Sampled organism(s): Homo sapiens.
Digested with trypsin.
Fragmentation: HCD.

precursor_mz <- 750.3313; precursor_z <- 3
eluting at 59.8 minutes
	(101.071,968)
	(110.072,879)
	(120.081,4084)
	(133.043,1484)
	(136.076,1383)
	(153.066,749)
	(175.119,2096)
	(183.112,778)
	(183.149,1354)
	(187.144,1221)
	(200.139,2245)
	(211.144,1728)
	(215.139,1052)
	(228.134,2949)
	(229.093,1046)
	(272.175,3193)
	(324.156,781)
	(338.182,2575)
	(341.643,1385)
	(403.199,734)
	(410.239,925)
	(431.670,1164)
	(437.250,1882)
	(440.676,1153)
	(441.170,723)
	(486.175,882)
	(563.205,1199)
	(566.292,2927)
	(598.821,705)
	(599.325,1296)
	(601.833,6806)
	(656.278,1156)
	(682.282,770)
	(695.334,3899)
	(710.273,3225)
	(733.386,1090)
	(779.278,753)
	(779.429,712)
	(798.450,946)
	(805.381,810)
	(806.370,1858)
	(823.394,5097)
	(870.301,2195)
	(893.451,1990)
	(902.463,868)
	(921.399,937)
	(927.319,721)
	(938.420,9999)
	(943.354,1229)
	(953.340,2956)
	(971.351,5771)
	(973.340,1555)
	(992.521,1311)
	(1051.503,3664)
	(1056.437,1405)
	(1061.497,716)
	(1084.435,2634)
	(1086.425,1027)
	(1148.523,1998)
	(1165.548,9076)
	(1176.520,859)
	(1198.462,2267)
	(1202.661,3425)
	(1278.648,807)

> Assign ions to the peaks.
y1 at 175.12, y2 at 338.18, y3 at 437.25, y4 at 566.29, y5 at 695.33, y6 at 823.39, y7 at 938.42, y8 at 1051.50, y9 at 1165.55, b4 at 563.21, b5 at 710.27, b6 at 870.30, b7 at 971.35, b7^2 at 486.18, b8 at 1084.44, b10^2 at 656.28, y6-H2O at 805.38, y6-NH3 at 806.37, y6-H2O^2 at 403.20, y7-NH3 at 921.40, y9-NH3 at 1148.52, b7-H2O at 953.34, a5 at 682.28, a7 at 943.35, a8 at 1056.44, internal TI-CO at 187.14, internal IN-CO at 200.14, internal TI at 215.14, internal IN at 228.13, immonium Q at 101.07, immonium F at 120.08, immonium C(cam) at 133.04, immonium Y at 136.08

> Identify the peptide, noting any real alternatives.
- MRDC(+57.02)FC(+57.02)TINLDQEEVYR [99%]

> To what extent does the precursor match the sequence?
A theoretical m/z of 750.3310 puts the error at +0.4 ppm.

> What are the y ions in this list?
y1, y2, y3, y4, y5, y6, y7, y8 and y9.

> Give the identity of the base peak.
That peak, m/z 938.420, is y7: the last 7 residues (DQEEVYR), charge 1+.

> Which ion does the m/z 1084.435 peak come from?
For m/z 1084.435, the assignment is b8: the first 8 residues (MRDCFCTI), charge 1+.